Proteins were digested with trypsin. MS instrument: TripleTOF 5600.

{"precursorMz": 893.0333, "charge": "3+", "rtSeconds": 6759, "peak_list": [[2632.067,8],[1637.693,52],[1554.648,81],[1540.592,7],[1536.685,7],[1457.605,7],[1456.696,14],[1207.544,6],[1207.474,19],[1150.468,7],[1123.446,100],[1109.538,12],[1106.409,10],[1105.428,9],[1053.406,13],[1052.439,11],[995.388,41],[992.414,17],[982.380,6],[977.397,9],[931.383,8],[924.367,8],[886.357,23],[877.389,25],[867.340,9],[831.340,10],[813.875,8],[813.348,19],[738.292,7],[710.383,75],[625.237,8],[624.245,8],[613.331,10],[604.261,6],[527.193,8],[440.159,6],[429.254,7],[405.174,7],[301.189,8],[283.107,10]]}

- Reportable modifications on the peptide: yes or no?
  Yes. Present: oxidation on M1 and phosphorylation on S21.

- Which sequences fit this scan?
  M[Oxidation]YQGGAGGGEGAAPSYGGTDS[Phospho]PPSGAGPK
Certainty: 0.98

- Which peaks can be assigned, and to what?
  1123.446 b13, 1554.648 y16, 710.383 y8, 877.389 y9, 813.348 y17^2, 992.414 y10, 1456.696 y16-H3PO4, 1109.538 y13-H3PO4, 1106.409 b13-NH3, 283.107 a2, 613.331 y7, 1105.428 b13-H2O, 924.367 b10, 301.189 y3, 624.245 b6, 1150.468 y12, 429.254 y5, 738.292 b8, 1457.605 y15, 604.261 y13^2

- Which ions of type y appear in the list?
  y3, y5, y7, y8, y9, y10, y12, y13, y15, y16 and y17.